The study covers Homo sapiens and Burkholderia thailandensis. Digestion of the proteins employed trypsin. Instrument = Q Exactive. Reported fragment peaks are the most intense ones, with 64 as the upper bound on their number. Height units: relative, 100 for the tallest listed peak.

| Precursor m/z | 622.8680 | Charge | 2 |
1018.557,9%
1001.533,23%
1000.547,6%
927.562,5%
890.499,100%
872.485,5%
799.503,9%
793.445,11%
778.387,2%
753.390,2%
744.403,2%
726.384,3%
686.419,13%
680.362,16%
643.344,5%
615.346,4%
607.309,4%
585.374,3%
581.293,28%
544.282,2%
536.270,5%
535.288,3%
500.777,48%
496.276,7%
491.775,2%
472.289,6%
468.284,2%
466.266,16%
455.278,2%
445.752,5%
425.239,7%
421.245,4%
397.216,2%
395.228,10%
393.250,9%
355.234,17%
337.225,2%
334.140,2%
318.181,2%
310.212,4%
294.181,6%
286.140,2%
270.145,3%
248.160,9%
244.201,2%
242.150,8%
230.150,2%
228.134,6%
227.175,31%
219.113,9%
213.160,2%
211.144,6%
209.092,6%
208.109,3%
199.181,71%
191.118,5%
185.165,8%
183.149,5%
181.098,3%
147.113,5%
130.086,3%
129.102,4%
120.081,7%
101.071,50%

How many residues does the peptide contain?
11 residues in total.

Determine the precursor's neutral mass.
1243.721 Da, calculated as (m/z − 1.00728) × 2.

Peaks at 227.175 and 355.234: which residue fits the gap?
The residue mass of glutamine (Q) is 128.059, which matches the gap of 128.059.

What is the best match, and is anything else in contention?
* LIQPLVDAFTK	99%

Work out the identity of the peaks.
101.071 -> imm Q, 120.081 -> imm F, 129.102 -> y1-H2O, 130.086 -> y1-NH3, 147.113 -> y1, 183.149 -> int. PL-CO, 185.165 -> int. LV-CO, 191.118 -> int. AF-CO, 199.181 -> a2, 211.144 -> int. PL, 213.160 -> int. LV, 219.113 -> int. AF, 227.175 -> b2, 230.150 -> y2-H2O, 242.150 -> int. IQ, 248.160 -> y2, 286.140 -> int. VDA, 310.212 -> int. PLV, 334.140 -> int. DAF, 337.225 -> b3-H2O, 355.234 -> b3, 395.228 -> y3, 425.239 -> int. PLVD, 445.752 -> y8++, 466.266 -> y4, 496.276 -> int. PLVDA, 500.777 -> y9-H2O++, 581.293 -> y5, 643.344 -> int. PLVDAF, 680.362 -> y6, 793.445 -> y7, 872.485 -> y8-H2O, 890.499 -> y8, 1000.547 -> y9-H2O, 1001.533 -> y9-NH3, 1018.557 -> y9

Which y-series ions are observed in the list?
y1, y2, y3, y4, y5, y6, y7, y8 and y9.